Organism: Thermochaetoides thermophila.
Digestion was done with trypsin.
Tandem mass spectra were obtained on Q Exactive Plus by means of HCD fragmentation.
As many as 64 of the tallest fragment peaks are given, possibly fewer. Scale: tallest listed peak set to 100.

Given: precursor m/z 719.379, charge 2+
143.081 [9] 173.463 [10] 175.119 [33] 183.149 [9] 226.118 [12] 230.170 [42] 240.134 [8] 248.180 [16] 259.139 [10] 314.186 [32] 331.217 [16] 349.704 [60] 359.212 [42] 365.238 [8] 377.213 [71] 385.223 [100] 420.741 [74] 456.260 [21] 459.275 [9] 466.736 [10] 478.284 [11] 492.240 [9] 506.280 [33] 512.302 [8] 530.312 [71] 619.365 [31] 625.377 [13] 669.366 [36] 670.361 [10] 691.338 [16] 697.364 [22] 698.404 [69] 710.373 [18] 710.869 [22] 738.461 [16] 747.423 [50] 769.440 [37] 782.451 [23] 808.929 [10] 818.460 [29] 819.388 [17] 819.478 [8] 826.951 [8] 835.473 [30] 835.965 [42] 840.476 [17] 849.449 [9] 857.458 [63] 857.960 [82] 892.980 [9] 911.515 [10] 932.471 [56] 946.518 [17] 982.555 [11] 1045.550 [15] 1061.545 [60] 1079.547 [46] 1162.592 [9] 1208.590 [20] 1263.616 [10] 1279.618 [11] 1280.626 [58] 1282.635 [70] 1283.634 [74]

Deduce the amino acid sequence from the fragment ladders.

For precursor m/z 719.379 and charge 2+: neutral mass 1436.743 Da.

The y-ion series, read from the C-terminus, with a start of 19.018 (water plus a proton):
y1 175.119: +156.101 = R
y3 377.213: +202.094 = a gap (could be A + M, or T + T, in either order)
y4 492.240: +115.027 = D
y6 691.338: +199.098 = a gap (could be A + Q, in either order)
y7 819.388: +128.050 = Q
y8 932.471: +113.083 = L/I
y9 1079.547: +147.076 = F
Delta (MH+ - last y): 358.20 = E with the terminal +229.16

b ladder, read from the N-terminal end, beginning with a proton (1.007):
b1 359.212: +358.205 = E with the terminal +229.16
b2 506.280: +147.068 = F
b3 619.365: +113.085 = L/I
b4 747.423: +128.058 = Q
b5 818.460: +71.037 = A
b6 946.518: +128.058 = Q
b7 1061.545: +115.027 = D
b8 1162.592: +101.047 = T
Between the last b ion and the whole peptide (MH+ - H2O): 257.15 = a gap (could be R + T, in either order)

Given the precursor mass, the b ion at 1162.592 and the y ion at 175.119 break bonds that are 101.05 apart: T

Match = [+229.1629]-EFLQAQDTTR, mass (calc.) = 1436.746 Da. The steps do not tell L from I, so the letters chosen there are not shown by the ladders.

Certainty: 99%
Fragment ions: 175.119 is y1; 230.170 is whole tag; 259.139 is y2-NH3; 331.217 is a1; 359.212 is b1; 377.213 is y3; 478.284 is a2; 492.240 is y4; 506.280 is b2; 619.365 is b3; 691.338 is y6; 710.373 is precursor-H2O++; 710.869 is precursor-NH3++; 747.423 is b4; 818.460 is b5; 819.388 is y7; 932.471 is y8; 946.518 is b6; 1061.545 is b7; 1079.547 is y9; 1162.592 is b8